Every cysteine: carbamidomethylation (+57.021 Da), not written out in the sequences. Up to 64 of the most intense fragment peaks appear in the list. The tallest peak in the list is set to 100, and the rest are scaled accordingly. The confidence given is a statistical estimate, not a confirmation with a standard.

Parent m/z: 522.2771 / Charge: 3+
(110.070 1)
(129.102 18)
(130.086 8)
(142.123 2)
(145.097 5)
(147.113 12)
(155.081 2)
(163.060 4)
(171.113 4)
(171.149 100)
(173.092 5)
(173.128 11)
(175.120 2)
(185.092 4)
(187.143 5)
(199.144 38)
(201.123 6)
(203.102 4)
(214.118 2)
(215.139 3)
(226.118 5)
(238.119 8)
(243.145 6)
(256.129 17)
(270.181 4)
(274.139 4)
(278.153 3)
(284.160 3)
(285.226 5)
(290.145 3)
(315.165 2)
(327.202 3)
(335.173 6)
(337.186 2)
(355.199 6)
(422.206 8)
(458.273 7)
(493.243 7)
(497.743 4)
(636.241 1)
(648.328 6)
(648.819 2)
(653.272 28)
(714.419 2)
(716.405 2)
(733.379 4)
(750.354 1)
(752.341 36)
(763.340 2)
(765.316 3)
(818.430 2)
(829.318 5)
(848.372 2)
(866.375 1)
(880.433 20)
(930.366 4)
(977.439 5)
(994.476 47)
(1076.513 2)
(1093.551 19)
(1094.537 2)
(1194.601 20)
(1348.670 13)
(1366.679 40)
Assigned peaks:
* 147.113 = y1 +K
* 278.153 = y2 +M
* 335.173 = y3 +G
* 422.206 = y4 +S
* 493.243 = y5 +A
* 653.272 = y6 +C
* 752.341 = y7 +V
* 880.433 = y8 +K
* 994.476 = y9 +N
* 497.743 = y9^2+
* 1093.551 = y10 +V
* 1194.601 = y11 +T
* 648.328 = y12^2+ +T
* 1366.679 = y13 +A
* 733.379 = y14^2+ +V
* 199.144 = b2 +VV
* 270.181 = b3 +A
* 129.102 = y1-18
* 130.086 = y1-17
* 238.119 = y5-18^2+
* 636.241 = y6-17
* 1076.513 = y10-17
* 1348.670 = y13-18
* 171.149 = a2
* 145.097 = AT-28 internal
* 155.081 = AT-18 internal
* 171.113 = VA internal
* 173.092 = AT internal
* 173.128 = TV-28 internal
* 185.092 = TT-18 internal
* 201.123 = TV internal
* 203.102 = TT internal
* 214.118 = VN internal
* 243.145 = NK internal
* 256.129 = ATT-18 internal
* 274.139 = ATT internal
* 315.165 = TVN internal
Proposed peptide: VVATTVNKVCASGMK - firm, 99%
PTMs: only the fixed ones; Elemental formula: C65H117N19O21S2; Share of listed intensity explained: 86%; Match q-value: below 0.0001; Protein match: acetyl-CoA C-acetyltransferase (SMACR_05789, A0A8S8ZIR3); Position in protein: 84-98; Organism: Sordaria macrospora; Measured neutral mass: 1563.809 Da; Order not shown by the fragments: none

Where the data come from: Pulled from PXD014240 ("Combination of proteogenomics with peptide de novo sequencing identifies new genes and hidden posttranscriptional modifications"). The sample analysed here came from Sordaria macrospora. Sample conditions: strain: R19027 (wild type); genotype: wild type; genome: PRJNA391581; material: mycelium; time: 7 days; medium: BMM liquid medium; method: trypsin digestion, pH 8. The proteins were cleaved with trypsin.